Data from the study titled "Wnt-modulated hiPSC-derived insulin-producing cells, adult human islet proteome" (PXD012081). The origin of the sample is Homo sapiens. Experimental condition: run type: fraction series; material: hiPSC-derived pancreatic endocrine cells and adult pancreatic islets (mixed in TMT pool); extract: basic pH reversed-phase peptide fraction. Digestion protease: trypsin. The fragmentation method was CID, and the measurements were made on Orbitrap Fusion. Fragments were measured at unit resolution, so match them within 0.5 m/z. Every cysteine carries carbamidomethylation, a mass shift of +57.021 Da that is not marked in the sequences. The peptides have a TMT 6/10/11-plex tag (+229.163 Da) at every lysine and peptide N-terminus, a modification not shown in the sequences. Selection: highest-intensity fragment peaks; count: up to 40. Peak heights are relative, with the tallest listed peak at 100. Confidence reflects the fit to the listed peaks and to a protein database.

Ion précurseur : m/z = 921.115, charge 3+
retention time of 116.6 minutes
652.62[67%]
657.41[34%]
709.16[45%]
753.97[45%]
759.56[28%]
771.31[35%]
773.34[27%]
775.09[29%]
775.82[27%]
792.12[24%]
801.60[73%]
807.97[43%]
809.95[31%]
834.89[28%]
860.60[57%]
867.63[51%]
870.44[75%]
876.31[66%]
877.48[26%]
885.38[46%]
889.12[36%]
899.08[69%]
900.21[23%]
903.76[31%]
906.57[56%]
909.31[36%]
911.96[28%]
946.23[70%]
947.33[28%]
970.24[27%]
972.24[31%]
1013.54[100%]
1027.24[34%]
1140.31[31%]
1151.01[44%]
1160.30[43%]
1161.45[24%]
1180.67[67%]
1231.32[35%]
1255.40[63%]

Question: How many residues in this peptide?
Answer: 23 amino acid residues.

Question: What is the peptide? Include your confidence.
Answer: GCPLNQQIDFQAFHTNAEGTGAR [very high, 99%]

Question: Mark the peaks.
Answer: {"y14^2": 753.97, "b5": 771.31, "y8": 775.09, "b12-H2O^2": 792.12, "b12^2": 801.60, "y16^2": 867.63, "y9": 876.31, "y9 13C": 877.48, "b6": 899.08, "b6 13C": 900.21, "b7": 1027.24, "b8": 1140.31, "b18^2": 1151.01, "y11": 1160.30, "y11 13C": 1161.45, "y12": 1231.32, "b9": 1255.40}

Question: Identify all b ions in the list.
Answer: b5, b6, b7, b8, b9, b12 and b18.